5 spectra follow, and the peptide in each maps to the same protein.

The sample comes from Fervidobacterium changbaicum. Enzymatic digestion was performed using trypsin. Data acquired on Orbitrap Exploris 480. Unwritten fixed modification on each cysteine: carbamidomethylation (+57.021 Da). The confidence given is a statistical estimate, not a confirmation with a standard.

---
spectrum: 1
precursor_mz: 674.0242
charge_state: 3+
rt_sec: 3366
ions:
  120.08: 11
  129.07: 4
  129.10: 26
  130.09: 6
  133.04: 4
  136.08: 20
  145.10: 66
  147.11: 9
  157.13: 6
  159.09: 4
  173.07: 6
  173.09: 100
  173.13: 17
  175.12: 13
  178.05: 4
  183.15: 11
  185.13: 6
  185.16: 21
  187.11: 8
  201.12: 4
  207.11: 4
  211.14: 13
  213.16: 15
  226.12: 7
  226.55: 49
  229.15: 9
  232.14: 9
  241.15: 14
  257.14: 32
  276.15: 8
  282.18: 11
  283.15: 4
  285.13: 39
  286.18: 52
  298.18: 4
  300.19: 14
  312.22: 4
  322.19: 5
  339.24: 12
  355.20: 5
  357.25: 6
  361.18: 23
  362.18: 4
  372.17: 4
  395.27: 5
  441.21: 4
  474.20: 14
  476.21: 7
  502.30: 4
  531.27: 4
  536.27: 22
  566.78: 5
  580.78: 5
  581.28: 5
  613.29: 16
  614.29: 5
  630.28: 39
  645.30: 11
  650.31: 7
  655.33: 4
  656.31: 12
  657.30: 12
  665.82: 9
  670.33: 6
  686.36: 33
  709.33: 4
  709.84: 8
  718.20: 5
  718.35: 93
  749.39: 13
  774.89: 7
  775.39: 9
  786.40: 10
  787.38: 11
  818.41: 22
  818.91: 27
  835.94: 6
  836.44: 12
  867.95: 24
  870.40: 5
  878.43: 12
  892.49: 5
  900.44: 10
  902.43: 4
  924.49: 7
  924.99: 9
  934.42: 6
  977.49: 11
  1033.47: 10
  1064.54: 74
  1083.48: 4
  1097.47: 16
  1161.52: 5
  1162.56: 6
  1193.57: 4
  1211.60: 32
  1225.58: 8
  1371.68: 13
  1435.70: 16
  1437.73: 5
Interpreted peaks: 147.11 (y1 +K) | 276.15 (y2 +E) | 536.27 (y4 +PY) | 650.31 (y5 +N) | 787.38 (y6 +H) | 934.42 (y7 +M[Oxidation]) | 1097.47 (y8 +Y) | 1225.58 (y9 +K) | 613.29 (y9^2) | 1435.70 (y11 +PL) | 718.35 (y11^2) | 774.89 (y12^2 +I) | 818.41 (y13^2 +S) | 867.95 (y14^2 +V) | 924.49 (y15^2 +L) | 173.09 (b2 +TA) | 286.18 (b3 +L) | 129.10 (y1-18) | 130.09 (y1-17) | 1033.47 (y8-64) | 686.36 (y11-64^2) | 709.84 (y11-17^2) | 835.94 (y14-64^2) | 892.49 (y15-64^2) | 145.10 (a2) | 282.18 (internal LVS-18) | 298.18 (internal SIP) | 300.19 (internal LVS) | 339.24 (internal PLK) | 502.30 (internal PLKY) | 136.08 (imm(Y)) | 775.39 (y12^2+i) | 818.91 (y13^2+i) | 836.44 (y14-64^2+i)
Proposed peptides: {"TALVSIPLKYM[Oxidation]HNPYEK": 0.99}

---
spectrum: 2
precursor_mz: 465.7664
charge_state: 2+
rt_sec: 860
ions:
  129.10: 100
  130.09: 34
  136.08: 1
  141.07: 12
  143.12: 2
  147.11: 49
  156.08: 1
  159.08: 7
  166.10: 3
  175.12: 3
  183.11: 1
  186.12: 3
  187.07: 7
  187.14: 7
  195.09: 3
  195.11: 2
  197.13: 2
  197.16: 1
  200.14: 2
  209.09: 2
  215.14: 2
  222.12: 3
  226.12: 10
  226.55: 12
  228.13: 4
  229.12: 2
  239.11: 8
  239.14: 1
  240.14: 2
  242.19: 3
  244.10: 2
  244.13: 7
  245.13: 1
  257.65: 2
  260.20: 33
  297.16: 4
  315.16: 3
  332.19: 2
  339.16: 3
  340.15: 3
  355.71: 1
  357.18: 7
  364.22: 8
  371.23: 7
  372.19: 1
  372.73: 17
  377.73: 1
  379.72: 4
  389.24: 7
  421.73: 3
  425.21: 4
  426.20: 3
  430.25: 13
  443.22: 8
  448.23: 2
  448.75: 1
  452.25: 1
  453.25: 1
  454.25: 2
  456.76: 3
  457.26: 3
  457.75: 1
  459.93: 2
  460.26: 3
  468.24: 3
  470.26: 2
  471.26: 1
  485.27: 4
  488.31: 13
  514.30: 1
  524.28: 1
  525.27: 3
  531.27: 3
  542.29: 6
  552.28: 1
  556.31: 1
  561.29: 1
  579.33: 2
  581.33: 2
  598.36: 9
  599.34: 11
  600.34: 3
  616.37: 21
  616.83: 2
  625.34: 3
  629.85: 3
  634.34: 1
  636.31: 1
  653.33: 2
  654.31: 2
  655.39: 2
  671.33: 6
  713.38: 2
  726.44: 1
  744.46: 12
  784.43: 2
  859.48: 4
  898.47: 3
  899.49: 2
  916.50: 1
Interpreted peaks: 147.11 (y1 +K) | 260.20 (y2 +L) | 389.24 (y3 +E) | 488.31 (y4 +V) | 616.37 (y5 +Q) | 744.46 (y6 +K) | 372.73 (y6^2) | 859.48 (y7 +D) | 430.25 (y7^2) | 187.07 (b2 +AD) | 315.16 (b3 +K) | 443.22 (b4 +Q) | 542.29 (b5 +V) | 671.33 (b6 +E) | 129.10 (y1-18) | 130.09 (y1-17) | 242.19 (y2-18) | 371.23 (y3-18) | 598.36 (y5-18) | 599.34 (y5-17) | 364.22 (y6-17^2) | 421.73 (y7-17^2) | 297.16 (b3-18) | 425.21 (b4-18) | 426.20 (b4-17) | 524.28 (b5-18) | 525.27 (b5-17) | 653.33 (b6-18) | 654.31 (b6-17) | 159.08 (a2) | 514.30 (a5) | 456.76 (precursor-18^2) | 200.14 (internal QV-28) | 228.13 (internal QV) | 229.12 (internal VE) | 244.13 (internal DK) | 339.16 (internal QVE-18) | 357.18 (internal QVE) | 372.19 (internal DKQ) | 485.27 (internal KQVE)
Proposed peptides: {"ADKQVELK": 0.99}

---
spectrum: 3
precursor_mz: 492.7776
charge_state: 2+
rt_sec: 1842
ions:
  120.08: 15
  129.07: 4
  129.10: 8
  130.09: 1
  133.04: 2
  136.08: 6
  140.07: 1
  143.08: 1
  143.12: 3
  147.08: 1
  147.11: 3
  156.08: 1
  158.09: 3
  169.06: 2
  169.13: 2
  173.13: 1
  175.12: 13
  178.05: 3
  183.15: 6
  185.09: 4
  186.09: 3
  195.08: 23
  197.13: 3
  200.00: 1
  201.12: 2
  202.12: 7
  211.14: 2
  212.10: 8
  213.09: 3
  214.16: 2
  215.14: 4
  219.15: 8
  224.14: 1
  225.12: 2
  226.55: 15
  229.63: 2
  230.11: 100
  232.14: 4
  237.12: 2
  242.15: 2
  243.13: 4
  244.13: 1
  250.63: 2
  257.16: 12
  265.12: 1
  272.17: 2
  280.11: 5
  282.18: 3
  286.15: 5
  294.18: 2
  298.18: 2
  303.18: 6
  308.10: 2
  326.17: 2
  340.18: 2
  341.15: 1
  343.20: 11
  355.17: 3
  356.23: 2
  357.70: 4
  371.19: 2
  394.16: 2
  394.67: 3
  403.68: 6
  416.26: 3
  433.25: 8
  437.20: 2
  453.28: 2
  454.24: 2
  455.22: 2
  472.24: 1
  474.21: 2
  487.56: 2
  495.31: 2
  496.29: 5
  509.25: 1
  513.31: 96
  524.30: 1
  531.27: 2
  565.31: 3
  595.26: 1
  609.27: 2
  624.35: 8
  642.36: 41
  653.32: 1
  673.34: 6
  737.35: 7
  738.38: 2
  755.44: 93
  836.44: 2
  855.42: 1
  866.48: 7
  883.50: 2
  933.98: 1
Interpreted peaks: 175.12 (y1 +R) | 232.14 (y2 +G) | 303.18 (y3 +A) | 416.26 (y4 +I) | 513.31 (y5 +P) | 257.16 (y5^2) | 642.36 (y6 +E) | 755.44 (y7 +I) | 883.50 (y8 +Q) | 230.11 (b2 +TQ) | 343.20 (b3 +I) | 472.24 (b4 +E) | 158.09 (y1-17) | 286.15 (y3-17) | 496.29 (y5-17) | 624.35 (y6-18) | 866.48 (y8-17) | 433.25 (y8-18^2) | 212.10 (b2-18) | 213.09 (b2-17) | 326.17 (b3-17) | 455.22 (b4-17) | 202.12 (a2) | 129.07 (internal AG) | 183.15 (internal PI-28) | 211.14 (internal PI) | 214.16 (internal QI-28) | 215.14 (internal IE-28) | 225.12 (internal IE-18) | 242.15 (internal QI) | 243.13 (internal IE) | 282.18 (internal PIA) | 340.18 (internal IEP) | 371.19 (internal QIE)
Proposed peptides: {"TQIEPIAGR": 0.99}

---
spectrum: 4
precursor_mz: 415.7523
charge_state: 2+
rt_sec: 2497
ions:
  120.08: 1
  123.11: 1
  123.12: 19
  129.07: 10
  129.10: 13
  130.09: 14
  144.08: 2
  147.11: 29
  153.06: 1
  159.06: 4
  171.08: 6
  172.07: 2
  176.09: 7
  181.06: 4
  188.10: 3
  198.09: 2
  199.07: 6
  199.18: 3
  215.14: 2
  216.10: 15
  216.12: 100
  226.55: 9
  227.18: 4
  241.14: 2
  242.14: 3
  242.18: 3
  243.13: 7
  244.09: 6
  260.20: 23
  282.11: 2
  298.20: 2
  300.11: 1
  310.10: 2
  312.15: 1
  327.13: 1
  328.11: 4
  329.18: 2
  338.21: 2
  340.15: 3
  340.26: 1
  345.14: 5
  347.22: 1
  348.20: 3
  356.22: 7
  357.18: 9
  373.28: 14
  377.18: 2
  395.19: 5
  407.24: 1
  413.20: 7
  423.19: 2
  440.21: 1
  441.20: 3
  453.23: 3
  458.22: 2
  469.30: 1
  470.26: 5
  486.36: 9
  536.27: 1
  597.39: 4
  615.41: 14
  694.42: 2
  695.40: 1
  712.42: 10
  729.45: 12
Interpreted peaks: 147.11 (y1 +K) | 260.20 (y2 +L) | 373.28 (y3 +L) | 486.36 (y4 +L) | 615.41 (y5 +E) | 729.45 (y6 +N) | 216.10 (b2 +TN) | 345.14 (b3 +E) | 458.22 (b4 +L) | 129.10 (y1-18) | 130.09 (y1-17) | 242.18 (y2-18) | 597.39 (y5-18) | 712.42 (y6-17) | 198.09 (b2-18) | 199.07 (b2-17) | 327.13 (b3-18) | 328.11 (b3-17) | 440.21 (b4-18) | 441.20 (b4-17) | 188.10 (a2) | 407.24 (precursor-17^2) | 199.18 (internal LL-28) | 215.14 (internal EL-28) | 227.18 (internal LL) | 243.13 (internal EL) | 244.09 (internal NE) | 338.21 (internal ELL-18) | 340.26 (internal LLL) | 356.22 (internal ELL) | 357.18 (internal NEL) | 469.30 (internal ELLL) | 470.26 (internal NELL)
Proposed peptides: {"TNELLLK": 0.99}

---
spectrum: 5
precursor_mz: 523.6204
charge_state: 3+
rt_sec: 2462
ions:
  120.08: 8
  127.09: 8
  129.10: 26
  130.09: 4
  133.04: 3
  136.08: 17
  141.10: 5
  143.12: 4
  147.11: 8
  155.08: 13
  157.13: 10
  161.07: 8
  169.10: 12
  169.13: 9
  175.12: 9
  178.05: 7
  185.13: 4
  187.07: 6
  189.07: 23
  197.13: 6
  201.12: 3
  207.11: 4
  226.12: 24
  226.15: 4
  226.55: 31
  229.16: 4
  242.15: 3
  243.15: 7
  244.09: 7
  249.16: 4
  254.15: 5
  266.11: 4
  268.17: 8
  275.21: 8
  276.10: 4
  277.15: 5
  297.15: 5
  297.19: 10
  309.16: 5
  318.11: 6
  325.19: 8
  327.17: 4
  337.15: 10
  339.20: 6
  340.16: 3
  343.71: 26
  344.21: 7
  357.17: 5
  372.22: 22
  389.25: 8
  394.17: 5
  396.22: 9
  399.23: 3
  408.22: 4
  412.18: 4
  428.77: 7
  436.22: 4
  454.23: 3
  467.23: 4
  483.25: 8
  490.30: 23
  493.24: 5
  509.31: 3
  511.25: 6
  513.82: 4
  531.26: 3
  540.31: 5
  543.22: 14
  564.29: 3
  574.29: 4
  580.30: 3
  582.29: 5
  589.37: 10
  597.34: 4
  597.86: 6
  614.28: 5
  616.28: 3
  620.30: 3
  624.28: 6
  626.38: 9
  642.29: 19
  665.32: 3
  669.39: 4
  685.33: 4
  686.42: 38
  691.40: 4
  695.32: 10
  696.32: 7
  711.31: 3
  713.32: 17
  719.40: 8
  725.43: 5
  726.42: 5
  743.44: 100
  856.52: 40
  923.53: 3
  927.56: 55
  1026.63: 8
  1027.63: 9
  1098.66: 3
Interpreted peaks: 147.11 (y1 +K) | 275.21 (y2 +K) | 389.25 (y3 +N) | 490.30 (y4 +T) | 589.37 (y5 +V) | 686.42 (y6 +P) | 343.71 (y6^2) | 743.44 (y7 +G) | 372.22 (y7^2) | 856.52 (y8 +I) | 428.77 (y8^2) | 927.56 (y9 +A) | 1026.63 (y10 +V) | 513.82 (y10^2) | 597.86 (y12^2 +PA) | 626.38 (y13^2 +G) | 719.40 (y15^2 +GE) | 189.07 (b2 +MG) | 318.11 (b3 +E) | 543.22 (b6 +GPA) | 642.29 (b7 +V) | 713.32 (b8 +A) | 129.10 (y1-18) | 130.09 (y1-17) | 669.39 (y6-17) | 725.43 (y7-18) | 726.42 (y7-17) | 624.28 (b7-18) | 695.32 (b8-18) | 161.07 (a2) | 127.09 (internal GP-28) | 141.10 (internal PA-28) | 155.08 (internal GP) | 157.13 (internal AI-28) | 169.10 (internal PA) | 169.13 (internal PV-28) | 185.13 (internal AI) | 187.07 (internal GE) | 197.13 (internal PV) | 201.12 (internal VT) | 226.12 (internal GPA) | 242.15 (internal AVA) | 243.15 (internal NK) | 244.09 (internal GEG) | 254.15 (internal GPV) | 268.17 (internal PAV) | 325.19 (internal GPAV) | 339.20 (internal PAVA) | 509.31 (internal PAVAIG) | 540.31 (internal PVTNK) | 1027.63 (y10+i)
Proposed peptides: {"MGEGPAVAIGPVTNKK": 0.99}

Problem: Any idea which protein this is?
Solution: M42 family peptidase (CBS1_04255, A0ABX5QRF8).

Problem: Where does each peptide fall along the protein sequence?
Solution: ADKQVELK (2-9), TNELLLK (10-16), MGEGPAVAIGPVTNKK (248-263), TQIEPIAGR (279-287), TALVSIPLKYMHNPYEK (304-320).

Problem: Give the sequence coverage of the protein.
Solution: 57 of its 359 residues (16%).